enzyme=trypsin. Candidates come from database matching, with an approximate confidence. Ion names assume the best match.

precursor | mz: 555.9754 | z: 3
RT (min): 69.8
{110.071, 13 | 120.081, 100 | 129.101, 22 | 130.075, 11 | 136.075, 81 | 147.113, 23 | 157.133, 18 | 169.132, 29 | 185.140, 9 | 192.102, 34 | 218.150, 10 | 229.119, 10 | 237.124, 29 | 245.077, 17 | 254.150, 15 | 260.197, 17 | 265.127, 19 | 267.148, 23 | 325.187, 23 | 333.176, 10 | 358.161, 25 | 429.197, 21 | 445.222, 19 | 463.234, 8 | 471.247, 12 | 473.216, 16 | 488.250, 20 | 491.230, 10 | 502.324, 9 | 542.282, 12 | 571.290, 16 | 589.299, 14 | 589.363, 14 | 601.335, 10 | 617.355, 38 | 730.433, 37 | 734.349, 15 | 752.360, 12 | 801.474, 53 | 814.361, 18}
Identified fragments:
147.11: y1
260.20: y2
502.32: y4
617.36: y5
730.43: y6
801.47: y7
589.30: b6
752.36: b7
129.10: y1-H2O
571.29: b6-H2O
734.35: b7-H2O
237.12: a2
254.15: int PVG
325.19: int PVGA
358.16: int IDE
429.20: int AIDE
471.25: int IDEI
488.25: int PVGAY
601.34: int PVGAYL
136.08: imm Y
Rank 1: YTPVGAYLAIDEIIK [99%]
PTMs: none
Calculated monoisotopic mass: 1664.9025 Da
Precursor error: +1.1 ppm
Intensity explained: 55%
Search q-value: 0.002
Precursor neutral mass: 1664.904 Da
Residues whose order the peaks leave open: Y1-A6, E12-I13